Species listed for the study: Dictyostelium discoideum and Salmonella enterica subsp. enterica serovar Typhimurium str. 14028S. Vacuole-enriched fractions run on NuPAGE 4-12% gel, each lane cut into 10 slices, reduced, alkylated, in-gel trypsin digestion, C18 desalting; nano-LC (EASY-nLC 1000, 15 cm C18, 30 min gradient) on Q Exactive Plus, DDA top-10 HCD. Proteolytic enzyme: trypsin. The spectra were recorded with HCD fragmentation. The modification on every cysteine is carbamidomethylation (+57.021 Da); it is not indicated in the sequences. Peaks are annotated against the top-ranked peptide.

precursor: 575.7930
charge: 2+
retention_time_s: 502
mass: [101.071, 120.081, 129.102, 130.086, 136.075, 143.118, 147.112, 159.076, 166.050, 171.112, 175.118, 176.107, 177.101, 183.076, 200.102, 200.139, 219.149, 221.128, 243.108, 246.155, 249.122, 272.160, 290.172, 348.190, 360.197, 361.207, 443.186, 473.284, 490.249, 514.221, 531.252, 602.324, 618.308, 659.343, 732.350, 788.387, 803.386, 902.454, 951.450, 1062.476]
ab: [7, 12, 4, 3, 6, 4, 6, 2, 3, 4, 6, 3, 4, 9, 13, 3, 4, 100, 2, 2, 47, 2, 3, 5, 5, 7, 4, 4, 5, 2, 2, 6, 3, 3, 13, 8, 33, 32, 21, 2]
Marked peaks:
101.071: immonium Q
120.081: immonium F
129.102: y1-H2O
130.086: y1-NH3
143.118: internal-VA-CO
147.112: y1
171.112: internal-VA
221.128: a2
243.108: internal-NQ
249.122: b2
272.160: y2-H2O
290.172: y2
348.190: b3
361.207: y3
443.186: internal-ANQE
490.249: y4
618.308: y5
732.350: y6
803.386: y7
902.454: y8
Putative peptide: TFVANQEAE(+14.02)K, 0.90
Formula: C50H79N13O18
Monoisotopic mass: 1149.5666 Da
Precursor error: +4.2 ppm
Share of listed intensity explained: 73%
Species: Dictyostelium discoideum
Residues the ladder does not order: T1-F2